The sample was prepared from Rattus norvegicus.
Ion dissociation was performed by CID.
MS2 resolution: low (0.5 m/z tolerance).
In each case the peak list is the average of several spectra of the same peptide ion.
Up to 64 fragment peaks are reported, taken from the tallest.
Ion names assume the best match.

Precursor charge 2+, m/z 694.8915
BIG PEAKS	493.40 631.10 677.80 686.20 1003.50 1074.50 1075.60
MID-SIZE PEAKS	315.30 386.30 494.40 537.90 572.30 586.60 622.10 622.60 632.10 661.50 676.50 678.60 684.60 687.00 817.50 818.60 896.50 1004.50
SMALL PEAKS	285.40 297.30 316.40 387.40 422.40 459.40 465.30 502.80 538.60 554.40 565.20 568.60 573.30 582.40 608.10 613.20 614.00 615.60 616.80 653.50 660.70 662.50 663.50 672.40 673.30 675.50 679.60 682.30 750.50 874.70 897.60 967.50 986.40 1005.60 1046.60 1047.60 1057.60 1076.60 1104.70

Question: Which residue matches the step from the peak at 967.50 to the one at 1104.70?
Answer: The gap amounts to 137.20; the matching residue is histidine (H) at residue mass 137.06.

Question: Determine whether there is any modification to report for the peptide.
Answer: No modifications to list.

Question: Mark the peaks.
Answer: y3 (315.30), y4 (386.30), y9 (896.50), y10 (967.50), y11 (1104.70), y12++ (616.80), b3 (422.40), b4 (493.40), b7 (817.50), b8 (874.70), b9 (1003.50), b10 (1074.50), b10++ (537.90), b11++ (586.60), b12++ (622.10), y3-H2O (297.30), y6-H2O (554.40), y7-H2O (682.30), b6-NH3 (672.40), b9-NH3 (986.40), b10-NH3 (1057.60), a4 (465.30), a10 (1046.60), y6 or b5-H2O (572.30), p-H2O++ (686.20), y4 M+1 (387.40), b4 M+1 (494.40), b6-NH3 M+1 (673.30), b7 M+1 (818.60), y9 M+1 (897.60), b9 M+1 (1004.50), b10 M+1 (1075.60)

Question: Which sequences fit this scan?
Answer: RQHAPVKGEAPAK, very high, 99%

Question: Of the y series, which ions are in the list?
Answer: y3, y4, y9, y10, y11 and y12.

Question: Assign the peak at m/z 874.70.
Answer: m/z 874.70 = b8; the first 8 residues (RQHAPVKG), charge 1+.

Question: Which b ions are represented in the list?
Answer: b3, b4, b7, b8, b9, b10, b11 and b12.